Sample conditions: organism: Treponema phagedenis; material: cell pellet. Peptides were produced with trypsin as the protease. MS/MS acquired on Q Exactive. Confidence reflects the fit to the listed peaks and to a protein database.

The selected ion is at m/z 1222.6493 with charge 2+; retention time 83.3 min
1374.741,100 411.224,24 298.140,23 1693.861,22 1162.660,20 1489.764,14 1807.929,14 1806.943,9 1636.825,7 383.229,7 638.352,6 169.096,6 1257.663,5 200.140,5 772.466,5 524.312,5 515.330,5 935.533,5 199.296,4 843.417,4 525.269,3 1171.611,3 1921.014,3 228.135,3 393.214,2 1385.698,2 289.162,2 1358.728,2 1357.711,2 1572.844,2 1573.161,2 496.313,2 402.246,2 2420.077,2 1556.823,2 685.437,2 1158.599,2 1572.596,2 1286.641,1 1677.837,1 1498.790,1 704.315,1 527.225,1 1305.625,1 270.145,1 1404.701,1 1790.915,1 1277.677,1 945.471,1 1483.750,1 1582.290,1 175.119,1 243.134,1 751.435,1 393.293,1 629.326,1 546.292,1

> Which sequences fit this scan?
NIPAEIIGFDPDNLYSGILINR
Match probability: 99%
Not ruled out: none

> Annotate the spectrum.
y1	175.119
y2	289.162
y3	402.246
y4	515.330
y6	685.437
y7	772.466
y8	935.533
y10	1162.660
y11	1277.677
y12	1374.741
y13	1489.764
y14	1636.825
y15	1693.861
y16	1806.943
b2	228.135
b5	525.269
b6	638.352
b7	751.435
y12-NH3	1357.711
a2	200.140
internal PA	169.096
internal EI	243.134
internal PAE	298.140
internal IPAE	411.224
internal PAEII	524.312

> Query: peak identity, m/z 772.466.
m/z 772.466 is due to y7, that is, the last 7 residues (SGILINR), charge 1+.